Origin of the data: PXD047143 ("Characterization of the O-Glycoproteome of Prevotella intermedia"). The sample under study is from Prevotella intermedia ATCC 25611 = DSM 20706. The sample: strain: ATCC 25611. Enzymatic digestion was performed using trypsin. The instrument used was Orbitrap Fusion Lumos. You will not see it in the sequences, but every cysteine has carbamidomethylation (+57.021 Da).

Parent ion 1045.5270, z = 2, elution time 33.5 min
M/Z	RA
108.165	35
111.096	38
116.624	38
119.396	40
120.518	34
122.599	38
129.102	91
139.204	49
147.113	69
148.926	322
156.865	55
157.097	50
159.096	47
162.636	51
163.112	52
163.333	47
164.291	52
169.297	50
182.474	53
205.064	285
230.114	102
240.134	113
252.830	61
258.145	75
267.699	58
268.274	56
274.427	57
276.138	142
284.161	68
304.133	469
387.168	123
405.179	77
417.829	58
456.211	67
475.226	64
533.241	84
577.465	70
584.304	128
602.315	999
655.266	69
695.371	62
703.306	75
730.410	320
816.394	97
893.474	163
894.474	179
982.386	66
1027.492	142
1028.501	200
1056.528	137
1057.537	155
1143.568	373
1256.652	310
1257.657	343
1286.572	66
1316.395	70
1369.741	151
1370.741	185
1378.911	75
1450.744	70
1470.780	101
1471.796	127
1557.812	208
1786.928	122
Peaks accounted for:
* 147.113 = y1 +K
* 602.315 = y5
* 730.410 = y6 +K
* 893.474 = y7 +Y
* 1056.528 = y8 +Y
* 1143.568 = y9 +S
* 1256.652 = y10 +L
* 1369.741 = y11 +I
* 1470.780 = y12 +T
* 1557.812 = y13 +S
* 1786.928 = y15 +TQ
* 205.064 = b2 +M[+15.9949]G
* 304.133 = b3 +V
* 405.179 = b4 +T
* 533.241 = b5 +Q
* 129.102 = y1-18
* 258.145 = y2-18
* 584.304 = y5-18
* 240.134 = b3-64
* 387.168 = b4-18
* 703.306 = b7-18
* 816.394 = b8-18
* 276.138 = a3
* 157.097 = int. GV
* 230.114 = int. TQ
* 456.211 = int. PTQE
* 894.474 = y7 M+1
* 1057.537 = y8 M+1
* 1257.657 = y10 M+1
* 1370.741 = y11 M+1
* 1471.796 = y12 M+1
Peptide matches:
#1 M[+15.9949]GVTQSTILSYYKPTQEK - 99%
Calculated monoisotopic mass: 2089.0402 Da; Intensity explained: 72%; Bond coverage: 13 of 17; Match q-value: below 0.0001; Measured neutral mass: 2089.039 Da; Residues whose order the peaks leave open: M1-G2, P14-E17